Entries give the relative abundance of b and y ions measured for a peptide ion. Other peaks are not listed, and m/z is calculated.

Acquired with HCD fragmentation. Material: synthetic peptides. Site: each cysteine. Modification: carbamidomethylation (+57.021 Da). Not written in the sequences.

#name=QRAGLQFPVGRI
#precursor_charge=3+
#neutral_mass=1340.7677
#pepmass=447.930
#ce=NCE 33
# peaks
132.10[3] y1
207.12[1] b4++
263.66[3] b5++
271.18[28] y5++
285.17[2] b2
327.69[2] b6++
344.71[1] y6++
345.22[13] y3
401.22[2] b7++
413.23[12] b4
444.29[24] y4
526.31[36] b5
541.35[100] y5
654.37[55] b6
688.41[17] y6
801.44[7] b7

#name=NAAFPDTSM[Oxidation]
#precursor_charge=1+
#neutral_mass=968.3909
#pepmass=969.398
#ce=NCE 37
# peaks
166.05[52] y1
186.09[100] b2
253.09[57] y2
257.12[76] b3
354.13[21] y3
469.16[6] y4
566.21[55] y5
713.28[4] y6

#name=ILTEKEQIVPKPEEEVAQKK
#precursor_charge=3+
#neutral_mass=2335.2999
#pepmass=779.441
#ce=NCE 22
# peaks
147.11[20] y1
227.18[27] b2
275.21[12] y2
328.22[8] b3
478.28[13] b8++
529.28[25] y9++
641.85[93] y11++
691.39[25] y12++
702.41[6] y6
811.96[15] y14++
842.46[13] b7
876.48[26] y15++
882.47[13] b15++
940.53[19] y16++
955.55[33] b8
1005.05[22] y17++
1031.56[27] b18++
1054.61[70] b9
1055.57[100] y18++
1057.55[51] y9
1095.60[23] b19++
1282.70[37] y11

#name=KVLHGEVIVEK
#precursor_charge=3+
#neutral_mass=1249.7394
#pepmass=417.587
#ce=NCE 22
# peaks
147.11[37] y1
228.17[2] b2
239.66[29] b4++
244.66[7] y4++
268.17[6] b5++
276.16[14] y2
294.19[5] y5++
332.69[27] b6++
341.25[2] b3
375.22[31] y3
382.23[23] b7++
387.22[6] y7++
438.77[24] b8++
455.75[32] y8++
478.31[14] b4
488.30[64] b9++
488.31[64] y4
512.30[48] y9++
552.82[22] b10++
561.83[100] y10++
587.38[36] y5
664.38[5] b6
716.42[9] y6
763.45[11] b7
773.44[38] y7
876.53[14] b8
910.50[2] y8
975.60[5] b9

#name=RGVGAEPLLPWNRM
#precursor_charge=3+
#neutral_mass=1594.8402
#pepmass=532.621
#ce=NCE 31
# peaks
150.06[2] y1
285.65[3] b6++
306.16[1] y2
313.20[1] b3
334.18[19] b7++
352.17[48] y5++
370.22[1] b4
390.72[2] b8++
408.71[4] y6++
420.20[5] y3
441.26[5] b5
447.26[1] b9++
513.78[1] y8++
570.30[45] b6
606.28[13] y4
667.35[4] b7
703.33[100] y5
780.44[58] b8
816.42[10] y6
893.52[16] b9
929.50[1] y7
1026.56[1] y8

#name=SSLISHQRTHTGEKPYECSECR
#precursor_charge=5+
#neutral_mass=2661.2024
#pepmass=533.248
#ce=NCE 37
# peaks
175.07[39] b2
175.12[18] y1
288.16[5] b3
335.15[66] y2
464.19[21] y3
550.71[40] y8++
551.22[71] y4
679.97[20] y16+++
707.79[5] y11++
711.25[69] y5
725.65[16] y17+++
754.66[45] y18+++
758.31[9] y12++
792.36[17] y19+++
840.30[58] y6
1003.36[33] y7
1100.41[100] y8